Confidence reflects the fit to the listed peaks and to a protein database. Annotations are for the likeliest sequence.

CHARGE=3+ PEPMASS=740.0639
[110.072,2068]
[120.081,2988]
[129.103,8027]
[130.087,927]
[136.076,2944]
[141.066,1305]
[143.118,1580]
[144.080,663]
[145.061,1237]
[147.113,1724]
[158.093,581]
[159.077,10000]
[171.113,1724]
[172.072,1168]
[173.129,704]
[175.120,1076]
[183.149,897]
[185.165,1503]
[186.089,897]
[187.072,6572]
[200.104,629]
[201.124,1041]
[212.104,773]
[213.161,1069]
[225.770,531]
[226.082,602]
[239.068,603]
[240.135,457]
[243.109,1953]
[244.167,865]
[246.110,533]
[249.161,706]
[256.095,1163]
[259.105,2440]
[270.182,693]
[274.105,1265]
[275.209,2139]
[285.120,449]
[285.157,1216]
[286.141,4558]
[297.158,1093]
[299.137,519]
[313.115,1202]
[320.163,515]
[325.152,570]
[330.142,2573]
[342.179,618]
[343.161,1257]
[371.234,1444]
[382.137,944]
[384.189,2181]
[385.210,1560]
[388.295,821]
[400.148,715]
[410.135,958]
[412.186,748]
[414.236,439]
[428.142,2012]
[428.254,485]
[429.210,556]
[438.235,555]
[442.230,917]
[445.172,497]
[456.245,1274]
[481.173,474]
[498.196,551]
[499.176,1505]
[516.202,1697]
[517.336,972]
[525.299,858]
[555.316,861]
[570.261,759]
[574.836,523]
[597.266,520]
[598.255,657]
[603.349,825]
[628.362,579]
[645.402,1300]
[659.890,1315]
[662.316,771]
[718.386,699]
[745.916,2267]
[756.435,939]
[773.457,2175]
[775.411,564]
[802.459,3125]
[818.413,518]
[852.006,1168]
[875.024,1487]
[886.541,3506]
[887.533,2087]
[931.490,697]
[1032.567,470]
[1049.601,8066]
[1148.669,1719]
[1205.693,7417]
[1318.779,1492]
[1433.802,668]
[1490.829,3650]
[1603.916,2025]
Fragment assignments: 129.103 [y1-H2O], 130.087 [y1-NH3], 136.076 [immonium Y], 143.118 [internal AV-CO], 145.061 [internal SG], 147.113 [y1], 158.093 [internal NA-CO], 159.077 [a2], 171.113 [internal AV], 172.072 [internal GN], 185.165 [internal VL-CO], 186.089 [internal NA], 187.072 [b2], 213.161 [internal VL], 243.109 [internal GNA], 246.110 [a3], 256.095 [b3-H2O], 259.105 [internal SGN], 270.182 [internal VLG], 274.105 [b3], 275.209 [y2], 285.157 [internal NAV], 286.141 [internal LGD], 313.115 [b4-H2O], 320.163 [internal GVY], 330.142 [internal ASGN], 342.179 [internal GNAV], 343.161 [internal GDIG], 385.210 [internal VLGD], 388.295 [y3], 428.142 [b5-NH3], 445.172 [b5], 498.196 [b6-H2O], 499.176 [b6-NH3], 516.202 [b6], 517.336 [y4], 525.299 [y8++], 574.836 [y9++], 597.266 [b7-H2O], 598.255 [b7-NH3], 603.349 [y10++], 628.362 [y5-NH3], 645.402 [y5], 659.890 [y11++], 745.916 [y13++], 756.435 [y6-NH3], 773.457 [y6], 802.459 [y14++], 852.006 [y15++], 886.541 [y7], 1032.567 [y8-NH3], 1049.601 [y8], 1148.669 [y9], 1205.693 [y10], 1318.779 [y11], 1433.802 [y12], 1490.829 [y13], 1603.916 [y14]
Top hit: DASGNAVLGDIGVYLQQEIKK (prob. 99%)
Chemical formula: C97H160N26O33; Mass error: +2.6 ppm; Explained intensity: 75%; Backbone bonds with an ion: 18 of 20; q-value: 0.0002; Observed mass: 2217.170 Da

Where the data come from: Enzymatic digestion was performed using trypsin. The technique used to fragment the peptides was HCD.